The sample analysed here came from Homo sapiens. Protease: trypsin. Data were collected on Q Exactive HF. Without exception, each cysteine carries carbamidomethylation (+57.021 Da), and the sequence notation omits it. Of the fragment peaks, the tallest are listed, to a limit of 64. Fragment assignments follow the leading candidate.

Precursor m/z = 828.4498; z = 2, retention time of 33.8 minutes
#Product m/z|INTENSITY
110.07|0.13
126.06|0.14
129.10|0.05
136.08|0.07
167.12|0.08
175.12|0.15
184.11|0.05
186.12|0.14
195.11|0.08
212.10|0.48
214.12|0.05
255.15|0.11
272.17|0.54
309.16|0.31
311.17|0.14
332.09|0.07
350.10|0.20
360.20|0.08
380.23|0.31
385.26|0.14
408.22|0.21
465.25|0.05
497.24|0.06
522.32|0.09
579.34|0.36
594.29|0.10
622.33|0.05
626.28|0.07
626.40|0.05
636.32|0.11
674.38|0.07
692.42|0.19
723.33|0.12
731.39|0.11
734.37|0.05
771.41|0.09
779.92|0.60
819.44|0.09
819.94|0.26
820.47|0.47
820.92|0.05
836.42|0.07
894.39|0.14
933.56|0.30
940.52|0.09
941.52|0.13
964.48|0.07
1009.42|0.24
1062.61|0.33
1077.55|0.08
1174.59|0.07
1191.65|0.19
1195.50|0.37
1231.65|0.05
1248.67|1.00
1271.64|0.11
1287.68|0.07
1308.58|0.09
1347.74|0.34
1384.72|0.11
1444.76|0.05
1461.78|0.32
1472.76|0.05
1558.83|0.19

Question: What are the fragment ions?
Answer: 175.12 (y1+ +R) | 272.17 (y2+ +P) | 385.26 (y3+ +I) | 522.32 (y4+ +H) | 579.34 (y5+ +G) | 692.42 (y6+ +I) | 933.56 (y8+ +IQ) | 1062.61 (y9+ +E) | 1191.65 (y10+ +E) | 1248.67 (y11+ +G) | 1347.74 (y12+ +V) | 674.38 (y12++) | 1461.78 (y13+ +N) | 731.39 (y13++) | 1558.83 (y14+ +P) | 779.92 (y14++) | 195.11 (b2+ +PP) | 309.16 (b3+ +N) | 408.22 (b4+ +V) | 465.25 (b5+ +G) | 594.29 (b6+ +E) | 723.33 (b7+ +E) | 836.42 (b8+ +I) | 964.48 (b9+ +Q) | 1077.55 (b10+ +I) | 1271.64 (b12+ +GH) | 636.32 (b12++) | 1384.72 (b13+ +I) | 255.15 (y2-NH3+) | 1231.65 (y11-NH3+) | 1444.76 (y13-NH3+) | 771.41 (y14-NH3++) | 167.12 (a2+) | 380.23 (a4+) | 819.44 (precursor-H2O++) | 819.94 (precursor-NH3++) | 184.11 (int(PN-CO)) | 186.12 (int(NV-CO)) | 212.10 (int(PN)) | 214.12 (int(NV)) | 311.17 (int(PNV)) | 497.24 (int(PNVGE)) | 626.28 (int(PNVGEE)) | 110.07 (Imm-H)

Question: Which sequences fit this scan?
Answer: PPNVGEEIQIGHIPR
Certainty: 99%
Runners-up: none

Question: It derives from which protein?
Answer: Fibronectin (FN1, P02751), residues 2168 to 2182.

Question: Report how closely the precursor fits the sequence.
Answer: Expected m/z 828.4468; deviation +3.6 ppm.

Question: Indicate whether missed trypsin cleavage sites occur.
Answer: The peptide contains none.